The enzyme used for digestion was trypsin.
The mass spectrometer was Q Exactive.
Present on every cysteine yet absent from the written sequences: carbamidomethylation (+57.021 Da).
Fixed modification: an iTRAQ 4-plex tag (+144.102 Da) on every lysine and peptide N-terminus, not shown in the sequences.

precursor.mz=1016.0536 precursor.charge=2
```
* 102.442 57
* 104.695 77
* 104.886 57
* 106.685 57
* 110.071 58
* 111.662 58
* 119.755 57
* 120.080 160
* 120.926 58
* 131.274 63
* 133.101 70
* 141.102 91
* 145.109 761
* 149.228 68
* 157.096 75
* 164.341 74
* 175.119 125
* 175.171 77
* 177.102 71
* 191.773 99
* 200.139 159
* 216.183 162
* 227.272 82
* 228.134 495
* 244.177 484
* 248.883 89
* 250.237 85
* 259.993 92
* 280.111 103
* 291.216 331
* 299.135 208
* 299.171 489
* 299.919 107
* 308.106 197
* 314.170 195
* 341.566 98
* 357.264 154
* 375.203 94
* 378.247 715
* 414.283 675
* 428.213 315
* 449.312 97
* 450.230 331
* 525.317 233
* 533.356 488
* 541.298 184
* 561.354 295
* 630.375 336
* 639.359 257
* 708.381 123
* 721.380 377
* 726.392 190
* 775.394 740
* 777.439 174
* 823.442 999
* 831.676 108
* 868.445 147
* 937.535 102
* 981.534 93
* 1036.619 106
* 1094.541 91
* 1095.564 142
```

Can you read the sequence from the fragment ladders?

The neutral mass of the precursor (m/z 1016.0536, 2+) is 2030.093 Da.

The y series is read from the C-terminus and starts from water plus a proton (19.018):
y1 291.216: +272.198 = K(+144.10)
y2 378.247: +87.031 = S
y3 525.317: +147.070 = F
y4 639.359: +114.042 = N
y5 726.392: +87.033 = S
y6 823.442: +97.050 = P
Difference between MH+ and the last y ion: 1207.66 = a gap, left open

With a proton (1.007) as the starting point, the b ladder from the N-terminus reads:
b1 244.177: +243.170 = V with the terminal +144.10
b2 357.264: +113.087 = L/I
b3 414.283: +57.019 = G
b4 561.354: +147.071 = F
b5 721.380: +160.026 = C(+57.02)
b6 868.445: +147.065 = F
b7 981.534: +113.089 = L/I
b8 1095.564: +114.030 = N

From b 1095.564, y 823.442 and the neutral mass: 113.10 = L/I

The spectrum is assigned to VLGFCFLNLPSNFSK, calculated mass 2030.090 Da. Caveat: nothing in these steps tells L from I.

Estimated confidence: near certain, 99%
Peak assignments: {"F immonium": 120.080, "cleaved tag": 145.109, "internal-LN-CO": 200.139, "a1": 216.183, "internal-LN": 228.134, "b1": 244.177, "internal-FC-CO": 280.111, "y1": 291.216, "internal-PSN": 299.135, "internal-FC": 308.106, "b2": 357.264, "internal-FLN": 375.203, "y2": 378.247, "b3": 414.283, "y3": 525.317, "a4": 533.356, "b4": 561.354, "y4": 639.359, "y5-H2O": 708.381, "b5": 721.380, "y5": 726.392, "y6": 823.442, "b6": 868.445, "b7": 981.534, "b8": 1095.564}